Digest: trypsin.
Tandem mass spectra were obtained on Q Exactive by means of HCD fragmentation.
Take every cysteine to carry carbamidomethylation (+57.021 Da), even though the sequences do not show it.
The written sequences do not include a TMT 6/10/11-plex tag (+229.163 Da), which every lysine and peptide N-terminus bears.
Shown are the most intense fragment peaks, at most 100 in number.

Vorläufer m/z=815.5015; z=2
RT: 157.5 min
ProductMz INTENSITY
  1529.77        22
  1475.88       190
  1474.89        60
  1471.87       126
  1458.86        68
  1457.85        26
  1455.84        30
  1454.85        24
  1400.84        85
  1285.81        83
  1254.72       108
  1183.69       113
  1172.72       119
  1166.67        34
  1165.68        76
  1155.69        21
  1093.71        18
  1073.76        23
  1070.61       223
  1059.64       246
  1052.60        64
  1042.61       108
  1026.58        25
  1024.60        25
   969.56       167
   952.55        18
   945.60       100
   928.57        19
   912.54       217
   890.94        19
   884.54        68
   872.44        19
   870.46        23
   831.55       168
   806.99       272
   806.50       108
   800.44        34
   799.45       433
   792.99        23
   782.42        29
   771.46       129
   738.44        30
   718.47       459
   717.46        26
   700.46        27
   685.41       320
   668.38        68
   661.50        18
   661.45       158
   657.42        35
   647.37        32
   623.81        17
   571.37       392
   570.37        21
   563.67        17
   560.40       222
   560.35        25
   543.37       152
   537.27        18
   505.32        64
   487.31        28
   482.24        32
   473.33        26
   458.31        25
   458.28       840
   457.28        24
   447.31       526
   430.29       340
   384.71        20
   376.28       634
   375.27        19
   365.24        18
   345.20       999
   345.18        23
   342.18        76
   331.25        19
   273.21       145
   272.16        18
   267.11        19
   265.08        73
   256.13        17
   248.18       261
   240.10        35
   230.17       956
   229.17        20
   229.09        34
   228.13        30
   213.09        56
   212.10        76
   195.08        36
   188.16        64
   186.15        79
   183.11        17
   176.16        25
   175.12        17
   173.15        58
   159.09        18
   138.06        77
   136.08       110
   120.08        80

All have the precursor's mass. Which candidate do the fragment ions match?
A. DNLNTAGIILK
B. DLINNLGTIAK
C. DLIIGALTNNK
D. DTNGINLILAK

Option: B; peptide: DLINNLGTIAK. Totals of matched b and y ions: 4 for A, 20 for B, 8 for C and 8 for D.

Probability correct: 99%
Ion assignments:
* 345.20 = b1
* 230.17 = tag ion
* 458.28 = b2
* 376.28 = y1
* 447.31 = y2
* 718.47 = y5
* 799.45 = b5
* 571.37 = b3
* 430.29 = a2
* 685.41 = b4
* 806.99 = prec-NH3++
* 1059.64 = y8
* 1070.61 = b8
* 560.40 = y3
* 912.54 = b6
* 831.55 = y6
* 969.56 = b7
* 661.45 = y4
* 543.37 = a3
* 771.46 = a5
* 1172.72 = y9
* 1183.69 = b9
* 1254.72 = b10
* 806.50 = prec-H2O++
* 1042.61 = y8-NH3
* 945.60 = y7
* 1285.81 = y10
* 342.18 = int. INN
* 1165.68 = b9-H2O
* 884.54 = a6
* 668.38 = b4-NH3
* 1052.60 = b8-H2O
* 657.42 = a4
* 1166.67 = b9-NH3
* 229.09 = int. NN
* 228.13 = int. IN
* 782.42 = b5-NH3
* 700.46 = y5-H2O
* 1155.69 = y9-NH3
* 928.57 = y7-NH3
* 272.16 = int. LGT